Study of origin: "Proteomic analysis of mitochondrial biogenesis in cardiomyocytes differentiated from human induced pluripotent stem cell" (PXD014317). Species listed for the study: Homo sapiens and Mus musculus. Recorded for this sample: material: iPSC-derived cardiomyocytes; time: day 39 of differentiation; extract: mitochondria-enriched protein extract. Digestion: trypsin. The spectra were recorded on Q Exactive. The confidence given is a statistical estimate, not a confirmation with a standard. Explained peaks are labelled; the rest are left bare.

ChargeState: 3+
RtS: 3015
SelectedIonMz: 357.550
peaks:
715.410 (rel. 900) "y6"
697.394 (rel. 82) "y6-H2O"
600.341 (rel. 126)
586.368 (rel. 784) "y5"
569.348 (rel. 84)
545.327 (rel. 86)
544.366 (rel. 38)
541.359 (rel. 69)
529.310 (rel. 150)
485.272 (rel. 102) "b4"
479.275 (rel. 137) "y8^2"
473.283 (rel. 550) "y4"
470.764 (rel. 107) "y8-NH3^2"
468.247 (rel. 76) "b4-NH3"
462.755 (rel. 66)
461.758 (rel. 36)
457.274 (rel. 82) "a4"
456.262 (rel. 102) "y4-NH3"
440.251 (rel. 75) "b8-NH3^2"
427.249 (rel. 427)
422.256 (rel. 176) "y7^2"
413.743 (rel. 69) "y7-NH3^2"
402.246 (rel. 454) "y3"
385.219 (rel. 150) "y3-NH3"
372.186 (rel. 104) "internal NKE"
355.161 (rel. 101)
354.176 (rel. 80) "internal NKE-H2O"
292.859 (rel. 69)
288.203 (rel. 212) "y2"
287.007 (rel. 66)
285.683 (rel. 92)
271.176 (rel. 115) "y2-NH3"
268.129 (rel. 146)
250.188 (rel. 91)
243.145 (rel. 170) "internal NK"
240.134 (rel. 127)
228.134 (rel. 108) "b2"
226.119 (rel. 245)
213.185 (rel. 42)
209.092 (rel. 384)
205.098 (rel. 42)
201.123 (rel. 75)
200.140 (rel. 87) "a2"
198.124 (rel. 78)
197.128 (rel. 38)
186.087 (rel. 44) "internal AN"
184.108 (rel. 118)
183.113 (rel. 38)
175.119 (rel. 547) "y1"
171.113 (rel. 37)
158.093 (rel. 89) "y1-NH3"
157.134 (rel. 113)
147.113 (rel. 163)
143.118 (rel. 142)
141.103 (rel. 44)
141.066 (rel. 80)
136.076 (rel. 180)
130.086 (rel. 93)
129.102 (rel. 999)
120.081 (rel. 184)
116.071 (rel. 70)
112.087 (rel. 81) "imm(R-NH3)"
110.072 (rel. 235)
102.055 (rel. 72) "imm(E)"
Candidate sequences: {"INKELANIR": 0.99}
Mods: none
Elemental formula: C46H83N15O14
Theoretical neutral mass: 1069.6244 Da
Cleavages seen: 8 of 8
Stretches of unproven order: none